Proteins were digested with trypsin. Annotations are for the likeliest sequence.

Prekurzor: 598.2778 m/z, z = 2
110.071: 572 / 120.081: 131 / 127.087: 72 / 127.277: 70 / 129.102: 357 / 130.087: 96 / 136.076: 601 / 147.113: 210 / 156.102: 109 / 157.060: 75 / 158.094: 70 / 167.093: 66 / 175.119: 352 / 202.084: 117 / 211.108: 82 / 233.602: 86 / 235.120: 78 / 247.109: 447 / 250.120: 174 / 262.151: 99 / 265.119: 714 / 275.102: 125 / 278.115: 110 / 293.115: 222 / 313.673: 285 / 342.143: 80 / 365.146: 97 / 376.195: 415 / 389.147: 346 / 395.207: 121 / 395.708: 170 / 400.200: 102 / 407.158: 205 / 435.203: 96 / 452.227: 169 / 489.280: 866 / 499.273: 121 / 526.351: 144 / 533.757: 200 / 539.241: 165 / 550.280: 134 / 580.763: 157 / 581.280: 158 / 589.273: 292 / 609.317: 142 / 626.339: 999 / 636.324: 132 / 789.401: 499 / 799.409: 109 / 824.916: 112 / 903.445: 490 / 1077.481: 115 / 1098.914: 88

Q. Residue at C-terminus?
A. Arginine, i.e. R.

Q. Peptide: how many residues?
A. Its length is 9 residues.

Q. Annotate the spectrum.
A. y1 = 175.119; y2 = 262.151; y3 = 376.195; y4 = 489.280; y5 = 626.339; y5++ = 313.673; y6 = 789.401; y6++ = 395.207; y7 = 903.445; y7++ = 452.227; y8++ = 533.757; b2 = 293.115; b3 = 407.158; y1-NH3 = 158.094; y5-NH3 = 609.317; b2-H2O = 275.102; b3-H2O = 389.147; a2 = 265.119; precursor-H2O++ = 589.273; internal-NS = 202.084; internal-YN-CO = 250.120; internal-YN = 278.115; imm(H) = 110.071; imm(Y) = 136.076

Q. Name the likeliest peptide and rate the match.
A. EYNYHLNSR [confident]

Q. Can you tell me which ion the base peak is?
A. m/z 626.339 is identified as y5, representing the last 5 residues (HLNSR), charge 1+.